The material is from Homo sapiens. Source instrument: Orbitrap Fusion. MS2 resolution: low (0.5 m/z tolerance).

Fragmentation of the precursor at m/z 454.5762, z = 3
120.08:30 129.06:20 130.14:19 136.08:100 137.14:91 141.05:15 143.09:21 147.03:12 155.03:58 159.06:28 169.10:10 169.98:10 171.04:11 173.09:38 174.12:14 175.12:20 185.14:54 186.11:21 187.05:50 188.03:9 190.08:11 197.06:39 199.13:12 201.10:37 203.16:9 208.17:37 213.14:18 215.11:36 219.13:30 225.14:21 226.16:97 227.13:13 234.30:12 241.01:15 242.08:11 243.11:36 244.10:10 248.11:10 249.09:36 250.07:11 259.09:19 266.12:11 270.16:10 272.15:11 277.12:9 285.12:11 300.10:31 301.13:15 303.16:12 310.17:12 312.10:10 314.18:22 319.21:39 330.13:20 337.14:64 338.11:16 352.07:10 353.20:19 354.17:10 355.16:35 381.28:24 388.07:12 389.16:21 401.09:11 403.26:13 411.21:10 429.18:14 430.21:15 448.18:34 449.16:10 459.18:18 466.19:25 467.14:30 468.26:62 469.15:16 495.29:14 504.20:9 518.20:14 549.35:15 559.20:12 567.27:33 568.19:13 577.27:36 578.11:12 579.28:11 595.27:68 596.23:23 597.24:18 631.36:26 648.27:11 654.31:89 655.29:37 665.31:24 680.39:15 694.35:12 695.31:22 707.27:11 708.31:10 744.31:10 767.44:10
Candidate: K[Label:13C(6)15N(2)]AEEELGELEAK[Label:13C(6)15N(2)]
Probability: 99%
Modified residues: a heavy SILAC label on K1 and a heavy SILAC label on K12
Formula: C45[13C]12H96N10[15N]4O23
Calculated monoisotopic mass: 1360.7057 Da
Error: +0.8 ppm
Matched intensity: 27%
Protein: Structural maintenance of chromosomes protein 3 (SMC3, Q9UQE7)
Species: Homo sapiens
Precursor neutral mass: 1360.707 Da
Order not fixed by the main ion series: K1-A2, G7-E8
Identified fragments: y1 +K[Label:13C(6)15N(2)] = 155.03, y2 +A = 226.16, y3 +E = 355.16, y4 +L = 468.26, y6 +GE = 654.31, y7 +L = 767.44, b2 +K[Label:13C(6)15N(2)]A = 208.17, b3 +E = 337.14, b4 +E = 466.19, b5 +E = 595.27, b2-18 = 190.08, b9(2+) or y9-18(2+) = 504.20, y4 13C = 469.15, b5 13C = 596.23, y6 13C = 655.29